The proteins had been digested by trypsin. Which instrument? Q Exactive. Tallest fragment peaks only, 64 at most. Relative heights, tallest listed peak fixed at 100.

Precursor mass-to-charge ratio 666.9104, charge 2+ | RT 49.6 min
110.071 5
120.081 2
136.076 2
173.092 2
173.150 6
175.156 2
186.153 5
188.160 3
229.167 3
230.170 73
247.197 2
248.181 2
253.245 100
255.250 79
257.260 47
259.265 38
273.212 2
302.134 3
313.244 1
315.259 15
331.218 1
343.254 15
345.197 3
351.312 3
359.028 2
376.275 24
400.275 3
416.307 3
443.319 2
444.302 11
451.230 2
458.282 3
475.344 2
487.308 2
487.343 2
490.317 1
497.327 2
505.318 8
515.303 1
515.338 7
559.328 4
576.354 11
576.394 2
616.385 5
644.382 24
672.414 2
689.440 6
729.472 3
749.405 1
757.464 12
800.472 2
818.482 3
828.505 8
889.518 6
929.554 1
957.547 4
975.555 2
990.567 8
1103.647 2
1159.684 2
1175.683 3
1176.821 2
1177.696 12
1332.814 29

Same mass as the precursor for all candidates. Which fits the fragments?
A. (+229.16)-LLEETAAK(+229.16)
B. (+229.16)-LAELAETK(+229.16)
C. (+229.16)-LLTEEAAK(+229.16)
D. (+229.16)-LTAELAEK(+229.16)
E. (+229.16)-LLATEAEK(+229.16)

D; (+229.16)-LTAELAEK(+229.16).

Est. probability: 0.99
Fragment assignments: 376.275 [y_1] | 505.318 [y_2] | 576.354 [y_3] | 689.440 [y_4] | 818.482 [y_5] | 889.518 [y_6] | 990.567 [y_7] | 343.254 [b_1] | 444.302 [b_2] | 515.338 [b_3] | 644.382 [b_4] | 757.464 [b_5] | 828.505 [b_6] | 957.547 [b_7] | 487.308 [y_2-H2O] | 559.328 [y_3-NH3] | 672.414 [y_4-NH3] | 800.472 [y_5-H2O] | 497.327 [b_3-H2O] | 315.259 [a_1] | 416.307 [a_2] | 487.343 [a_3] | 616.385 [a_4] | 729.472 [a_5] | 929.554 [a_7] | 1332.814 [prec] | 302.134 [int TAE] | 230.170 [whole tag]